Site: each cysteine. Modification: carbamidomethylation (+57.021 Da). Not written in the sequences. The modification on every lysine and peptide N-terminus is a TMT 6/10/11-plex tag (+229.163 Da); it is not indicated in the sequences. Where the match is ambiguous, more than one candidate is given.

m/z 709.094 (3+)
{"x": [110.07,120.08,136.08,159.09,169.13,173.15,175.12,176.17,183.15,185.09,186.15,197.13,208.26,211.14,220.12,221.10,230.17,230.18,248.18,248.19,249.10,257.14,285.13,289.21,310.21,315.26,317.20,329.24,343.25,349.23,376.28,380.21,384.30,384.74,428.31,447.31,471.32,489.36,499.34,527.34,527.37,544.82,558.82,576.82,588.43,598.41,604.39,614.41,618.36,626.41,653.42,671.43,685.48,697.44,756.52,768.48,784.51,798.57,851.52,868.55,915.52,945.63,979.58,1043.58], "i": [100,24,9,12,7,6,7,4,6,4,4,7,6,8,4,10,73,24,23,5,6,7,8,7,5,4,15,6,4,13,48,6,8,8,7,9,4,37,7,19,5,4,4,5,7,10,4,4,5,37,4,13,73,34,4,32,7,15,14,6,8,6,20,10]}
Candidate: SPLVAAM[Oxidation]QHFLPVLK (0.99)
Mods: oxidation on M7
Calculated mass: 2124.2535 Da
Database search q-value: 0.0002
Source protein: Importin-7 (IPO7, O95373)
Observed mass: 2124.260 Da
Residues the ladder does not order: P2-L3
Ions assigned: 110.07 (imm(H)), 120.08 (imm(F)), 169.13 (int PV-CO), 183.15 (int PL-CO), 197.13 (int PV), 211.14 (int PL), 230.17 (whole tag), 257.14 (int HF-CO), 285.13 (int HF), 289.21 (a1), 310.21 (int PLV), 317.20 (b1), 376.28 (y1), 489.36 (y2), 499.34 (a3), 527.34 (b3), 588.43 (y3), 598.41 (a4), 626.41 (b4), 685.48 (y4), 697.44 (b5), 768.48 (b6), 798.57 (y5), 851.52 (b7-CH4SO), 915.52 (b7), 945.63 (y6), 979.58 (b8-CH4SO), 1043.58 (b8)

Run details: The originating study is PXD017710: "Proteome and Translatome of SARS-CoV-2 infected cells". Taxonomy: Homo sapiens. For digestion, trypsin was used. How were the spectra acquired? On Q Exactive HF, using HCD.